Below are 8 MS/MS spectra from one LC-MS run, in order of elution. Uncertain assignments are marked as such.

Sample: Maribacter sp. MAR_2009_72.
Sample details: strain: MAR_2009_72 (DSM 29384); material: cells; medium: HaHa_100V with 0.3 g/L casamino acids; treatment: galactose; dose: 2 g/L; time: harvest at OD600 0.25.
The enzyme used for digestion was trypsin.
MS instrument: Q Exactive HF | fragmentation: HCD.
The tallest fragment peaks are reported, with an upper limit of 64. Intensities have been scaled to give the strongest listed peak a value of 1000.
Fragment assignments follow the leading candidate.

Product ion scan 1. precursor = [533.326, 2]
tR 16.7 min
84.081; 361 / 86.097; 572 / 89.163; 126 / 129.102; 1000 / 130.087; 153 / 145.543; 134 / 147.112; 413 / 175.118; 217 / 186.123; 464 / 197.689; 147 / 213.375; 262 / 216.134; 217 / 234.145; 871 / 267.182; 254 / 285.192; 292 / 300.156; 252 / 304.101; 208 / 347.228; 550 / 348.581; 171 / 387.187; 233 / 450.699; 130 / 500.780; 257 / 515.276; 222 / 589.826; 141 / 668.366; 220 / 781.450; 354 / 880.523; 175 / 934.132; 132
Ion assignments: 84.08 -> Imm-K-NH3; 86.10 -> Imm-L/I; 129.10 -> y1-H2O; 130.09 -> y1-NH3; 147.11 -> y1; 186.12 -> b2; 267.18 -> b3-H2O; 285.19 -> b3; 668.37 -> y6; 781.45 -> y7; 880.52 -> y8
Candidate sequences:
  GKVIVDGHLK [0.85]

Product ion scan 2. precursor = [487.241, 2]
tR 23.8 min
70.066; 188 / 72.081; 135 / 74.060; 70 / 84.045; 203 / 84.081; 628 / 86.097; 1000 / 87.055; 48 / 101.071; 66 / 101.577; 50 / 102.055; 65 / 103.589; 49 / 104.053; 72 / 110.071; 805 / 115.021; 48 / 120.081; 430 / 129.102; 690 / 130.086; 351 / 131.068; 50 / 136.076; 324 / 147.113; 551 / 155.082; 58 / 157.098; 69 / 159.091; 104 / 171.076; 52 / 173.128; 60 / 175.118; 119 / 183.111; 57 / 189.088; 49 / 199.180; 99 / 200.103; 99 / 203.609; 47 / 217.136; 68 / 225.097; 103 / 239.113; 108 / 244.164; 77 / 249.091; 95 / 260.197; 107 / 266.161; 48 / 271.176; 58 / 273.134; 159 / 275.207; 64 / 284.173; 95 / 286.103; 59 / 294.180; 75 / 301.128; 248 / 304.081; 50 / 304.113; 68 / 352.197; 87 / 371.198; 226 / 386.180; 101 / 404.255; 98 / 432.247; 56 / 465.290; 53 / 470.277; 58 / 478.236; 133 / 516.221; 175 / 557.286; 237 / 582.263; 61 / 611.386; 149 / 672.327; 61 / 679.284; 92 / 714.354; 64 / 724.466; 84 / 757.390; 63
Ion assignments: 84.05 -> Imm-E-H2O; 84.08 -> Imm-K-NH3; 86.10 -> Imm-L/I; 102.06 -> a1; 110.07 -> Imm-H; 129.10 -> y1-H2O; 130.09 -> y1-NH3; 147.11 -> y1; 159.09 -> Imm-W; 189.09 -> a2; 266.16 -> y2-H2O; 284.17 -> y2; 286.10 -> b3-H2O; 304.11 -> b3; 371.20 -> y3; 478.24 -> prec-H2O++; 557.29 -> y4; 757.39 -> y6
Candidate sequences:
  ESSLWSHK [0.90]

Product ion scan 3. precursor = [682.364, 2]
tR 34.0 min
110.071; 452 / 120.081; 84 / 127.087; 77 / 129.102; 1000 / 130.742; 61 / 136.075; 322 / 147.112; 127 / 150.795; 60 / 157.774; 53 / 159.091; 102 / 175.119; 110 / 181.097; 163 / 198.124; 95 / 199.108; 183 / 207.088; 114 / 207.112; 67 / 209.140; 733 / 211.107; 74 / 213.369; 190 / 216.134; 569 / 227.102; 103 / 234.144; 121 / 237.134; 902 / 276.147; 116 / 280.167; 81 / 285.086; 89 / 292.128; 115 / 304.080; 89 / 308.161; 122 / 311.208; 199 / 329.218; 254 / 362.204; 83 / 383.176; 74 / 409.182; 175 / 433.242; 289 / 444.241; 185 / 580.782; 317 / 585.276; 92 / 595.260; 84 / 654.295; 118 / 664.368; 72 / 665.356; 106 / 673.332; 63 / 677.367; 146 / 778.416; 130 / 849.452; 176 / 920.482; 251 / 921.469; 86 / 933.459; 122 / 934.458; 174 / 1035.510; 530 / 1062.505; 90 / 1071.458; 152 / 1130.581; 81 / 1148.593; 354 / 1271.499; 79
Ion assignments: 175.12 -> y1; 198.12 -> b2-H2O; 199.11 -> b2-NH3; 216.13 -> b2; 311.21 -> b3-H2O; 329.22 -> b3; 921.47 -> y8; 1035.51 -> y9; 1130.58 -> y10-H2O; 1148.59 -> y10
Candidate sequences:
  SKLNTTDKAETR [0.80]

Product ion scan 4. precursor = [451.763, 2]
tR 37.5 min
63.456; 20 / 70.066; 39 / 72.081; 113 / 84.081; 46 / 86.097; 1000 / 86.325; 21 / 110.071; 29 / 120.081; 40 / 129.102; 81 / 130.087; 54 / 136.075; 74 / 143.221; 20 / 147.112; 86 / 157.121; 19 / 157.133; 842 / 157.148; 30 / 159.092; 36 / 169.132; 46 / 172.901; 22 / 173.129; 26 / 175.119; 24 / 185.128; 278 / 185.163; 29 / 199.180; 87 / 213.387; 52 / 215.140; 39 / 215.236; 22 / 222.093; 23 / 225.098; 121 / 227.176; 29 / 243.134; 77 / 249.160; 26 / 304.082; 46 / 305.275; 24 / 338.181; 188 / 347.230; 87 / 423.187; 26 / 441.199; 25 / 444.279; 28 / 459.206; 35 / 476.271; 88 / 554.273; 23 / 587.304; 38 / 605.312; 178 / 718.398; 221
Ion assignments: 84.08 -> Imm-K-NH3; 86.10 -> Imm-L/I; 129.10 -> y1-H2O; 130.09 -> y1-NH3; 147.11 -> y1; 157.13 -> a2; 185.13 -> b2; 199.18 -> int. LL-CO; 215.14 -> int. LE-CO; 227.18 -> int. LL; 243.13 -> int. LE; 347.23 -> y3; 459.21 -> int. LEES; 476.27 -> y4; 587.30 -> y5-H2O; 605.31 -> y5; 718.40 -> y6
Candidate sequences:
  ALLEESIK [0.90]

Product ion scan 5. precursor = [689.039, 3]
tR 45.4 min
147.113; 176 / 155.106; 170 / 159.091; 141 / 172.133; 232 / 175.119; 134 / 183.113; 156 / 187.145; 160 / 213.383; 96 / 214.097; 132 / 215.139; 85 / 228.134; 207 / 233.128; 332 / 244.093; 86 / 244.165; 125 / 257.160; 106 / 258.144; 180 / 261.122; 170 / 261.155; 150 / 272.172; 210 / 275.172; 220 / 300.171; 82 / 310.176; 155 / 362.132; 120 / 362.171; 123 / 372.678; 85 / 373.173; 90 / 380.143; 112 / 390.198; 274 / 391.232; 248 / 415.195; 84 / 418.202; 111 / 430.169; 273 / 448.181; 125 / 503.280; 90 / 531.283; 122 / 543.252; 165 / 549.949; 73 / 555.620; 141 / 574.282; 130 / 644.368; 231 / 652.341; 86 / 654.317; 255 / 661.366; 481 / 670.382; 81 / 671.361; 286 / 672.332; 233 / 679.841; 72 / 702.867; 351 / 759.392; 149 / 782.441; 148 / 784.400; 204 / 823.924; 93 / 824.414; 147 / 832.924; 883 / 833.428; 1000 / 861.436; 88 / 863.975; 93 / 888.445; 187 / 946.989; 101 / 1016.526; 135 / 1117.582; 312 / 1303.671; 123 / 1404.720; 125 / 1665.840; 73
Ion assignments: none
Candidate sequences: unknown

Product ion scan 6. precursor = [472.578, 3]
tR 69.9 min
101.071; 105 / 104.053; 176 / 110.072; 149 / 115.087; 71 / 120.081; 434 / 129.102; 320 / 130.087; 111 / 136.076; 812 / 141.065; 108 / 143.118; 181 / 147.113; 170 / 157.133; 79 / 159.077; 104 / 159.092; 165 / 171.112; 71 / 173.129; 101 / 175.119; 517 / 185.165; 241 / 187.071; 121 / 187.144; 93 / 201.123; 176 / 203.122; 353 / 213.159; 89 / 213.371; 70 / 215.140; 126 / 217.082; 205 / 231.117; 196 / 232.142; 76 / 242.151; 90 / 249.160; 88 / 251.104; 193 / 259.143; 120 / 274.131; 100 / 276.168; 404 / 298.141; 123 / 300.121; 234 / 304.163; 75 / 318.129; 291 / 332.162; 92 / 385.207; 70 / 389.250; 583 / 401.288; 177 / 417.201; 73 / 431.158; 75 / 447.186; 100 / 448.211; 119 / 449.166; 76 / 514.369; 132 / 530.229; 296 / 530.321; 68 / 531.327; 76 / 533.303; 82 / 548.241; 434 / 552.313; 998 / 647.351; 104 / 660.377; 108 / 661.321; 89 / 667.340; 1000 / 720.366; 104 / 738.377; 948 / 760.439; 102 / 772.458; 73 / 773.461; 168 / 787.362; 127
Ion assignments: none
Candidate sequences: unknown

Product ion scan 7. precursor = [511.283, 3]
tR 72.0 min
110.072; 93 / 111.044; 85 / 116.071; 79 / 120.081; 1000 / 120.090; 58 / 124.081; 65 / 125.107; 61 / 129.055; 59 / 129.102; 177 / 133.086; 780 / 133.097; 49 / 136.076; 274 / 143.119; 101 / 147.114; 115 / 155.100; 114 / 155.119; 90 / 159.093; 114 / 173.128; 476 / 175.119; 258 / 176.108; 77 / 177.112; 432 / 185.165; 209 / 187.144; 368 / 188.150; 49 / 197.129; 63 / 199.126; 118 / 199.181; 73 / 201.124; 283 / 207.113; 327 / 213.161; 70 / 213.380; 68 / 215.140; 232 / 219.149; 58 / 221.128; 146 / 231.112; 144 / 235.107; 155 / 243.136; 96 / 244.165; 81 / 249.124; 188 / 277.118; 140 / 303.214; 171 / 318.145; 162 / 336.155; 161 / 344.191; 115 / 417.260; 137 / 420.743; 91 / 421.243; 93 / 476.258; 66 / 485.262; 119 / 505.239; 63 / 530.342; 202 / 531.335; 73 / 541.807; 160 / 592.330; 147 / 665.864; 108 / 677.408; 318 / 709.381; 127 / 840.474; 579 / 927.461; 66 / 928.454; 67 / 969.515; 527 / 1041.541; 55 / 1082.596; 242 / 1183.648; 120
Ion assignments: none
Candidate sequences: no reliable match
A peptide near this m/z would explain some peaks: LSFTLEYFLNKR (3+, m/z 510.95): 175.12 -> y1; 201.12 -> b2; 303.21 -> y2; 417.26 -> y3; 530.34 -> y4; 677.41 -> y5; 840.47 -> y6; 969.52 -> y7; 1082.60 -> y8; 1183.65 -> y9

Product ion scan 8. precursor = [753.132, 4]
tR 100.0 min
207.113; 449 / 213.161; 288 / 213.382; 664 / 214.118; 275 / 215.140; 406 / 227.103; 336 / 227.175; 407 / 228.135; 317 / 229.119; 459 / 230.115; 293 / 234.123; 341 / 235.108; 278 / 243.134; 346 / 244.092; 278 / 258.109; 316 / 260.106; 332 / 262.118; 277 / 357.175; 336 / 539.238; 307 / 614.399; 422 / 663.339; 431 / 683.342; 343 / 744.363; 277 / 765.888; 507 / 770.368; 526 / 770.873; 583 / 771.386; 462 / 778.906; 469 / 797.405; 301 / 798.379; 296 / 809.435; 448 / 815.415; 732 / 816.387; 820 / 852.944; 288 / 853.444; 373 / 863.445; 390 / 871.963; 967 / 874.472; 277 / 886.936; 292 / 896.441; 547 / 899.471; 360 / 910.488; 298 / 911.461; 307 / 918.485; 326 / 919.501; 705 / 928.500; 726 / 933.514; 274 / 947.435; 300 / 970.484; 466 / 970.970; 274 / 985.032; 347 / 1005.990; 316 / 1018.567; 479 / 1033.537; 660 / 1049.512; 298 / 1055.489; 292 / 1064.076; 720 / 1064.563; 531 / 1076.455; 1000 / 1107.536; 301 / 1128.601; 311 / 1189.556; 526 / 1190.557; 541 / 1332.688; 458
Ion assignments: none
Candidate sequences: no reliable match